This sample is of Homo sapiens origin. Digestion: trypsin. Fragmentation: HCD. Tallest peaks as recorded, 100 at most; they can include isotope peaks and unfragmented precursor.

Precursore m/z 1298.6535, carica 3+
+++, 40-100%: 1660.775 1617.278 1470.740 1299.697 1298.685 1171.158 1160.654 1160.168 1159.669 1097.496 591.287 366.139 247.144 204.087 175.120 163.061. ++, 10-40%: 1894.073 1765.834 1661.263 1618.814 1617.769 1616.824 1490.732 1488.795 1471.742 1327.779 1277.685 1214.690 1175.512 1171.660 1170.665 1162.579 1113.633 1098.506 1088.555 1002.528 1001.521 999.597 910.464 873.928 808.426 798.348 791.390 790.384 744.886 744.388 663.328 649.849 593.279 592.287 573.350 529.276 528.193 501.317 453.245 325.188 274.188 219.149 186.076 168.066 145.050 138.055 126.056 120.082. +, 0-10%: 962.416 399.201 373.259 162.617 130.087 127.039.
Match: (-17.03)-QTIAHQQQQLTNLQMAAVTMGFGDPLSPLQSMAAQR, probability 90%
Intensity explained: 22%
Backbone bonds with an ion: 12 of 35
Source protein: Poly(U)-binding-splicing factor PUF60 (PUF60, Q9UHX1)
Position in protein: 86-121
Measured neutral mass: 3892.939 Da
Order taken from the database: Q1-Q6, Q8-L13, A16-F22, G23-D24, P25-L26, P28-L29, S31-Q35
What each peak is: [(175.12, "y1"), (663.33, "y6"), (791.39, "y7"), (1001.52, "y9"), (1088.56, "y10"), (649.85, "y12(2+)"), (1470.74, "y14"), (1616.82, "y30(2+)"), (790.38, "b7"), (744.39, "b13(2+)"), (808.43, "b14(2+)"), (873.93, "b15(2+)"), (120.08, "imm F"), (744.89, "b13(2+) M+1"), (1002.53, "y9 M+1"), (1471.74, "y14 M+1")]